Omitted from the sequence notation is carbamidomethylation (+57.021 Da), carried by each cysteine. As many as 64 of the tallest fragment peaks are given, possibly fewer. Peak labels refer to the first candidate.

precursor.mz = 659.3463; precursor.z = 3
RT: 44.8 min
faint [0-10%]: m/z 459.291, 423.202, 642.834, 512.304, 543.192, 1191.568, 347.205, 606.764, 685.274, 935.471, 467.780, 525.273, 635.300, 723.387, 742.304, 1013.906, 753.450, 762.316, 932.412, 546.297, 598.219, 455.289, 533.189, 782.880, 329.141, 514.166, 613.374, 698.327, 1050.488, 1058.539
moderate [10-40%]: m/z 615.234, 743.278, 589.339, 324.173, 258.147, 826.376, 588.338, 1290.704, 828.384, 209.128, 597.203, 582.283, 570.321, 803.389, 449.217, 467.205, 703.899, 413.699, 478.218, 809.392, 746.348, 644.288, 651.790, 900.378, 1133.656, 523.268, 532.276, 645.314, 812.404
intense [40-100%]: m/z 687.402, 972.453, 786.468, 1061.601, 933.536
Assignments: 459.291 [y4], 588.338 [y5 +E], 687.402 [y6 +V], 786.468 [y7 +V], 933.536 [y8 +F], 1061.601 [y10 +GA], 1290.704 [y13 +GTA], 972.453 [b11], 258.147 [y2-NH3], 570.321 [y5-H2O], 826.376 [b9-H2O]
Assignment: VIAACGNGTAGAFVVEALQK, probability 90%
From protein: Phosphomannomutase/phosphoglucomutase (CCNA_02347, A0A0H3CAF5) | Position in protein: 191-210 | Taxon: Caulobacter vibrioides | Measured neutral mass: 1975.017 Da | Order not shown by the fragments: V1-N7, G8-A10, A17-K20

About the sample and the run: This sample is of Caulobacter vibrioides NA1000 origin. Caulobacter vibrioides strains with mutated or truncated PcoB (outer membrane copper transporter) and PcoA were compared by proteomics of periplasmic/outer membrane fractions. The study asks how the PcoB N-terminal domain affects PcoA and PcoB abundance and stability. Sample details: strain: NA1000; medium: PYE. Proteolysis: trypsin. Data were collected on timsTOF Pro.